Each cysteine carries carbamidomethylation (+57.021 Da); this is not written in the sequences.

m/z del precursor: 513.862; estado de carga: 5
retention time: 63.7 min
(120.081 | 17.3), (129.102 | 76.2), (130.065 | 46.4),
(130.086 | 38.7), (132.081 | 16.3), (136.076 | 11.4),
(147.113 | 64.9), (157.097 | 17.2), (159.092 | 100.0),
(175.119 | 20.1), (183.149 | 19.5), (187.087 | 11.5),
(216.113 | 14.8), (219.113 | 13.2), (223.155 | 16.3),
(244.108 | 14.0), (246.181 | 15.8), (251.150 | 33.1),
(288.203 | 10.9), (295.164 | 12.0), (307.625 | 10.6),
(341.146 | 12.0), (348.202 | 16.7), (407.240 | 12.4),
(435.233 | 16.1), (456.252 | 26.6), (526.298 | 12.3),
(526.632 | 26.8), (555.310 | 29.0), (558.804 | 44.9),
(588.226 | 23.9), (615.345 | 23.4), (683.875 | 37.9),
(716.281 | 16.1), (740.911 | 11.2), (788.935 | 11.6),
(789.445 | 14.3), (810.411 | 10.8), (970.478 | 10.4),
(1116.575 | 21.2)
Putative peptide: NDKDDAGWSPLHIAASAGRDEIVK
Estimated probability: 0.90
Close rivals: none in contention
Formula: C110H173N33O38
Calculated monoisotopic mass: 2564.2619 Da
Bond coverage: 9 of 23
Protein: 26S proteasome non-ATPase regulatory subunit 10 (PSMD10, O75832)
Taxon: Homo sapiens
Fragment ions: 129.102 y1-18, 130.086 y1-17, 147.113 y1, 159.092 imm W, 216.113 int. GW-28, 223.155 int. LH-28, 244.108 int. GW, 246.181 y2, 251.150 int. LH, 341.146 b3-17, 348.202 int. PLH, 435.233 int. SPLH, 456.252 y13(3+), 526.298 y15(3+), 555.310 y16(3+), 558.804 y11(2+), 588.226 b5, 615.345 y12(2+), 683.875 y13(2+), 716.281 b7, 788.935 y15(2+)

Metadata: Sampled organism(s): Homo sapiens. Conditions of this sample: clinical group: histologically normal; time: fetal; material: liver; extract: basic reversed-phase peptide fractionation; method: basic reversed-phase fractionation, LTQ Orbitrap Elite; fraction: 17. For these spectra the fragmentation method was HCD.